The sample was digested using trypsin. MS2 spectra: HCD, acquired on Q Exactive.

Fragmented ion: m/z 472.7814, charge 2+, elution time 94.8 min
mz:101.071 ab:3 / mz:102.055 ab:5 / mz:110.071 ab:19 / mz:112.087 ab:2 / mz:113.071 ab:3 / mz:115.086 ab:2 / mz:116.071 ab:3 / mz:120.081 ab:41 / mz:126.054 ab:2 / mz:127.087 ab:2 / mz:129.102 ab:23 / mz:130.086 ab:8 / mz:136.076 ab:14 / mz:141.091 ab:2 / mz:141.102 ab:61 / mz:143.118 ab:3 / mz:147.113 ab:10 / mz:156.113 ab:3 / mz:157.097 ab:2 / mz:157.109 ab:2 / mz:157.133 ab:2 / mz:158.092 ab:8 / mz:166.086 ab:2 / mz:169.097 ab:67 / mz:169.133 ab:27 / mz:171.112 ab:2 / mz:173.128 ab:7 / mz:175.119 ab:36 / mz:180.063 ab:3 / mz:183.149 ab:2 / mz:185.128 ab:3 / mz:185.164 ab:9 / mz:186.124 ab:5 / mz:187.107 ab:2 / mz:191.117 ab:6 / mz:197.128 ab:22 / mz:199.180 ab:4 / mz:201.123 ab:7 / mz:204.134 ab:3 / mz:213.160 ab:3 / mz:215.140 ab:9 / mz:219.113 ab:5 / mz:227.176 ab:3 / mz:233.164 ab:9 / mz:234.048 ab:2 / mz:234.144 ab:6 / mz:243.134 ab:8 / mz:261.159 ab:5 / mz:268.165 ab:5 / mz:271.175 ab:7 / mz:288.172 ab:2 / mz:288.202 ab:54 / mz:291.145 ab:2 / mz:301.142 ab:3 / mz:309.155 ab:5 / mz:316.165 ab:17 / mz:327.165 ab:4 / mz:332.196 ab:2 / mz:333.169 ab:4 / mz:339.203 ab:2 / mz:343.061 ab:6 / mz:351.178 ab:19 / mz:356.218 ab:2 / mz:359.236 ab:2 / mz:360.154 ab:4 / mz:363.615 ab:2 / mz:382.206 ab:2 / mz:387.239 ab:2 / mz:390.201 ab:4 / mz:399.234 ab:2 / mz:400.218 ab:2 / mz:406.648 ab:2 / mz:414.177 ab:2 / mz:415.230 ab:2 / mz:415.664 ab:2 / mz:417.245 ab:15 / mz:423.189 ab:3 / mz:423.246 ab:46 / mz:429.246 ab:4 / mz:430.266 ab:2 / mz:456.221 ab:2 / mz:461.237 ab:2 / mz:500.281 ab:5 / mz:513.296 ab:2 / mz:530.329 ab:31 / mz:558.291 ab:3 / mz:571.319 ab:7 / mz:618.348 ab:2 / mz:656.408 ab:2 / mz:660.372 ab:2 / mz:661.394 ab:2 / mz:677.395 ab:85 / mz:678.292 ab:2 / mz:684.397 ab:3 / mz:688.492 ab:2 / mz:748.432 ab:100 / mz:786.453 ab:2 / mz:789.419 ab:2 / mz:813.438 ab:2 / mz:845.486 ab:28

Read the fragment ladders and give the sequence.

With a charge of 2+, the precursor at m/z 472.7814 amounts to 943.548 Da as a neutral molecule.

We read the y series from the C-terminus, starting from water plus a proton (19.018):
y1 175.119: +156.101 = R
y2 288.202: +113.083 = L/I
y3 417.245: +129.043 = E
y4 530.329: +113.084 = L/I
y5 677.395: +147.066 = F
y6 748.432: +71.037 = A
y7 845.486: +97.054 = P
Step from the last y ion to MH+: 99.07 = V

b ions: N-terminus first, starting mass one proton (1.007):
b2 197.128: +196.121 = a gap that fits P + V (order open)
b3 268.165: +71.037 = A
b4 415.230: +147.065 = F

Matched to VPAFLEIR, 943.549 Da calc. The masses do not tell L from I, so that choice is not read from the ladders.

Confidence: 0.99
Identified fragments:
102.055,imm. E
112.087,imm. R-NH3
120.081,imm. F
141.102,internal PA-CO
157.109,y1-H2O
158.092,y1-NH3
169.097,internal PA
169.133,a2
175.119,y1
191.117,internal AF-CO
197.128,b2
215.140,internal LE-CO
219.113,internal AF
233.164,internal FL-CO
243.134,internal LE
261.159,internal FL
268.165,b3
271.175,y2-NH3
288.202,y2
316.165,internal PAF
332.196,internal AFL
339.203,y5(2+)
356.218,internal LEI
387.239,a4
390.201,internal FLE
399.234,y3-H2O
400.218,y3-NH3
415.230,b4
417.245,y3
423.246,y7(2+)
429.246,internal PAFL
461.237,internal AFLE
513.296,y4-NH3
530.329,y4
558.291,internal PAFLE
660.372,y5-NH3
677.395,y5
748.432,y6
845.486,y7